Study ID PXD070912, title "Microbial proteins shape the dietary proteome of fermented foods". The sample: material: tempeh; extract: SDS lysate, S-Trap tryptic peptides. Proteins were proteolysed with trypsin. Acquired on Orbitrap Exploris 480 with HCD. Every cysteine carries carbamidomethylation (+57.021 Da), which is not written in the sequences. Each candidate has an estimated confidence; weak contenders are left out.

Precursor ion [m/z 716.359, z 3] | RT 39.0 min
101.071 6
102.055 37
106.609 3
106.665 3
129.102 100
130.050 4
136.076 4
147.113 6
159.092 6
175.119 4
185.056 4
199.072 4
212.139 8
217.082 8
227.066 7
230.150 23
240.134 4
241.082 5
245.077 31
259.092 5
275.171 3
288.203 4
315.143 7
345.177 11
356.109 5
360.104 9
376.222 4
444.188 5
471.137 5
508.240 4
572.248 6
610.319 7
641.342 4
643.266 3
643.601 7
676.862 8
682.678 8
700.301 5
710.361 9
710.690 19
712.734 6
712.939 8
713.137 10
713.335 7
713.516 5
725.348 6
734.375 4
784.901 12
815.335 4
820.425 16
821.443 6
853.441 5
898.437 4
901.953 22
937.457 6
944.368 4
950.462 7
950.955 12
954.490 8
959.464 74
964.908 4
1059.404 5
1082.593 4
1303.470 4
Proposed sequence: TKDYATDAAQKTKDYATQK
Match probability: 99%
Modified residues: none
Monoisotopic mass: 2146.0542 Da
Intensity explained: 63%
Bond coverage: 16 of 18
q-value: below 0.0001
Measured neutral mass: 2146.055 Da
What each peak is:
147.11	y1 +K
275.17	y2 +Q
376.22	y3 +T
610.32	y5 +YA
725.35	y6 +D
853.44	y7 +K
954.49	y8 +T
1082.59	y9 +K
641.34	y11++ +AQ
676.86	y12++ +A
734.38	y13++ +D
784.90	y14++ +T
820.43	y15++ +A
901.95	y16++ +Y
959.46	y17++ +D
682.68	y18+++ +K
230.15	b2 +TK
345.18	b3 +D
508.24	b4 +Y
129.10	y1-H2O
937.46	y8-NH3
950.46	y17-H2O++
950.96	y17-NH3++
212.14	b2-H2O
710.36	p-H2O+++
710.69	p-NH3+++
199.07	int. TD-H2O
217.08	int. TD
101.07	imm Q
136.08	imm Y